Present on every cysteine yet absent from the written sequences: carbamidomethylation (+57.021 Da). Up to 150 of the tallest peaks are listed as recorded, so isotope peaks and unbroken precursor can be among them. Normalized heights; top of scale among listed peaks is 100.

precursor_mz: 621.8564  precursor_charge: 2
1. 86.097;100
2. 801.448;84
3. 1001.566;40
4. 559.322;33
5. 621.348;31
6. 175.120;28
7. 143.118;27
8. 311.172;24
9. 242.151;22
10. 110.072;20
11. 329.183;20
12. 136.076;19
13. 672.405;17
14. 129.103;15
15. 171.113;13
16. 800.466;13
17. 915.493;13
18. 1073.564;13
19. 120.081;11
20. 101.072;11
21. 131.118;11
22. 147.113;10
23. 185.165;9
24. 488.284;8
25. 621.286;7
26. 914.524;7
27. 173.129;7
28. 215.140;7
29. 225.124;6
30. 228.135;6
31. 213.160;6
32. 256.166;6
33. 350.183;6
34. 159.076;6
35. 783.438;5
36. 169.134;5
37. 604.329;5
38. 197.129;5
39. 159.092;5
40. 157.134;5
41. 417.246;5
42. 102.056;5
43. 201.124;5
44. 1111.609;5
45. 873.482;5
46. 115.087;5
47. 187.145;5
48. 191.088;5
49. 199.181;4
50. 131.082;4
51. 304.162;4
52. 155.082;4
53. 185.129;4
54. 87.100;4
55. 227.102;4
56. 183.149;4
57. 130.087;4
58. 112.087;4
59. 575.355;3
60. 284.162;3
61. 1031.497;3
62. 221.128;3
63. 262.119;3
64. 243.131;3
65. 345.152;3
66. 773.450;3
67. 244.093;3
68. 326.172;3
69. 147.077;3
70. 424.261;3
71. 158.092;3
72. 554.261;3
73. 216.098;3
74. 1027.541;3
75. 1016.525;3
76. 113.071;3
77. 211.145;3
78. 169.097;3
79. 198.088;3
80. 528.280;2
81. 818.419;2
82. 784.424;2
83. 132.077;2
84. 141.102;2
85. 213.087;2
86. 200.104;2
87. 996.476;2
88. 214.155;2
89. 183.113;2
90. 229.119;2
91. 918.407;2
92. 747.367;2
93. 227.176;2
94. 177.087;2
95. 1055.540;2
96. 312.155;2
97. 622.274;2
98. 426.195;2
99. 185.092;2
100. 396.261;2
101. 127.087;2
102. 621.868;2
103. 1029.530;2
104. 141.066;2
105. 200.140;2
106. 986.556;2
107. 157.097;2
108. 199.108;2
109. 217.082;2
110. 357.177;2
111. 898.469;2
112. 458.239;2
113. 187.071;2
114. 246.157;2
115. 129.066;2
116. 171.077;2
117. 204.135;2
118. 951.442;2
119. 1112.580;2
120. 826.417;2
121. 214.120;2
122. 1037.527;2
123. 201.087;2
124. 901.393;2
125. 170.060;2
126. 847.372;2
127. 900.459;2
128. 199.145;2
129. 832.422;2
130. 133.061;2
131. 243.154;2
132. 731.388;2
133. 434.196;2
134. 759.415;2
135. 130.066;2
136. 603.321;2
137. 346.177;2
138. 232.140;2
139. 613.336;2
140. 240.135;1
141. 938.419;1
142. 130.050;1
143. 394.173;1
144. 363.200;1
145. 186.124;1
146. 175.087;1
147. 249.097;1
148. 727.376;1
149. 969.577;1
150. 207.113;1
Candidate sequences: {"IQSIPEVLSTR": "very likely"}
Error: +0.2 ppm | Explained intensity: 45% | Cleavages seen: 6 of 10 | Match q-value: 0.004 | Species: Streptomyces rimosus | Neutral mass: 1241.698 Da | Residues whose order the peaks leave open: I1-Q2, P5-E6, V7-L8, S9-T10
Interpreted peaks:
86.097	imm L/I
87.100	imm L/I M+1
101.072	imm Q
102.056	imm E
112.087	imm R-NH3
158.092	y1-NH3
173.129	int(SI-CO)
175.120	y1
183.113	int(SI-H2O)
183.149	int(IP-CO)
185.165	int(VL-CO)
198.088	int(QS-H2O)
199.108	int(PE-CO)
201.124	int(SI)
211.145	int(IP)
213.160	int(VL)
214.155	a2
216.098	int(QS)
225.124	b2-NH3
227.102	int(PE)
229.119	int(EV)
242.151	b2
243.154	b2 M+1
311.172	b3-H2O
312.155	b3-NH3
326.172	int(PEV)
329.183	b3
346.177	y3-NH3
363.200	y3
424.261	b4-H2O
575.355	y5
783.438	y7-H2O
784.424	y7-NH3
801.448	y7
1001.566	y9
1111.609	y10-H2O

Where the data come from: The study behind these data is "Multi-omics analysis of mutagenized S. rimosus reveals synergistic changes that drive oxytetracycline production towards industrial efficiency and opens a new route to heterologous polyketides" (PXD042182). Sample source (organism): Streptomyces rimosus subsp. rimosus. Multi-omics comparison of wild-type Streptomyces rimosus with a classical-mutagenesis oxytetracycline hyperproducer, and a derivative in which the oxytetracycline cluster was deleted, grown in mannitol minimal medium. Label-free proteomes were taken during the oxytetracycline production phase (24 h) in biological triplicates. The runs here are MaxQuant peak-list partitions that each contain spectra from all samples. Experimental condition: material: cells. The enzyme used for digestion was trypsin. MS/MS acquired on Q Exactive HF. Fragments with a clear isotope pattern were recalculated as singly charged ions.